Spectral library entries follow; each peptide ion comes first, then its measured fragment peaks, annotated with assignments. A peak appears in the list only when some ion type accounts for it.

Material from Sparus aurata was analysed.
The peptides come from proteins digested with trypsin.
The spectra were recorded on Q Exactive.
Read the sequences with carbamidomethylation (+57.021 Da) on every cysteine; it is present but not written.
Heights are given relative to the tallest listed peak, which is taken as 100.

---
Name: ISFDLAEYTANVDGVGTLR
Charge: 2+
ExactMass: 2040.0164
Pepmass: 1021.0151
peakList:
  602.361: 100  # y6
  1394.692: 92  # y13
  1465.723: 83  # y14
  1265.641: 77  # y12
  1102.588: 74  # y11
  1001.536: 60  # y10
  350.134: 51  # int(SFD)
  446.271: 42  # y4
  930.498: 42  # y9
  201.123: 31  # b2
  175.119: 23  # y1
  463.218: 23  # b4
  376.186: 19  # int(FDL)
  445.207: 18  # b4-H2O
  173.128: 15  # a2
  287.134: 14  # int(TAN)
Chance of being right: 99%